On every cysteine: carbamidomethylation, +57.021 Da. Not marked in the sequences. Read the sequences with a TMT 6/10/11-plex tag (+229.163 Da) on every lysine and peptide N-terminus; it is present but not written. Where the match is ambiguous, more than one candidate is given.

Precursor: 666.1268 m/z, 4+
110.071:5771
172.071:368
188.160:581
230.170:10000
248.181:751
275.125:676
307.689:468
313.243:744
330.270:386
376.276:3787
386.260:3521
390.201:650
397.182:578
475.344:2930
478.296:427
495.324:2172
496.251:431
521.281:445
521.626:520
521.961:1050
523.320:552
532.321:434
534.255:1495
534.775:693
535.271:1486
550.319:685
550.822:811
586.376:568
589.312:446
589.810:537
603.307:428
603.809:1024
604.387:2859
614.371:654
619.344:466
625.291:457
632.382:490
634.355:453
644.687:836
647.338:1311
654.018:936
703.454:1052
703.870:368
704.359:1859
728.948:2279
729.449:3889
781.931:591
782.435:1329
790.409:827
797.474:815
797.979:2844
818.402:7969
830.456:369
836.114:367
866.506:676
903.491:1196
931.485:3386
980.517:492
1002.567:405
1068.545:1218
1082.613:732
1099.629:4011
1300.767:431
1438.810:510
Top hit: CGSLGNIHHKPGGGQVEVK (very high, 99%)
Mods: only the fixed ones
Molecular formula: C107[13C]12H196N31[15N]3O32S
Theoretical neutral mass: 2660.4789 Da
Share of listed intensity explained: 74%
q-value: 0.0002
Measured neutral mass: 2660.478 Da
Peaks accounted for:
| m/z | ion |
|---|---|
| 376.276 | y_1 +K |
| 475.344 | y_2 +V |
| 604.387 | y_3 +E |
| 703.454 | y_4 +V |
| 1099.629 | y_9 |
| 550.319 | y_9++ |
| 728.948 | y_10++ +K |
| 797.474 | y_11++ +H |
| 390.201 | b_1 +C |
| 534.255 | b_3 +GS |
| 647.338 | b_4 +L |
| 704.359 | b_5 +G |
| 818.402 | b_6 +N |
| 931.485 | b_7 +I |
| 1068.545 | b_8 +H |
| 534.775 | b_8++ |
| 603.307 | b_9++ +H |
| 781.931 | b_10++ +K |
| 521.626 | b_10+++ |
| 830.456 | b_11++ +P |
| 586.376 | y_3-H2O |
| 1082.613 | y_9-NH3 |
| 619.344 | a_4 |
| 790.409 | a_6 |
| 903.491 | a_7 |
| 172.071 | int. GN |
| 275.125 | int. HH |
| 397.182 | int. PGGGQ |
| 495.324 | int. HK |
| 496.251 | int. PGGGQV |
| 632.382 | int. HHK |
| 110.071 | imm H |
| 230.170 | tag ion |
| 550.822 | y_9++ isotope |
| 729.449 | y_10++ isotope |

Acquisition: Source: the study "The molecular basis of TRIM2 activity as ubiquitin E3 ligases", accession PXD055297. Organisms in this study: Homo sapiens and Mus musculus. Experimental condition: method: TMT isobaric labelling, high pH reversed-phase fractionation, nanoLC-MS/MS DDA; fraction: fraction 3. The digesting enzyme was trypsin. Which fragmentation method? HCD.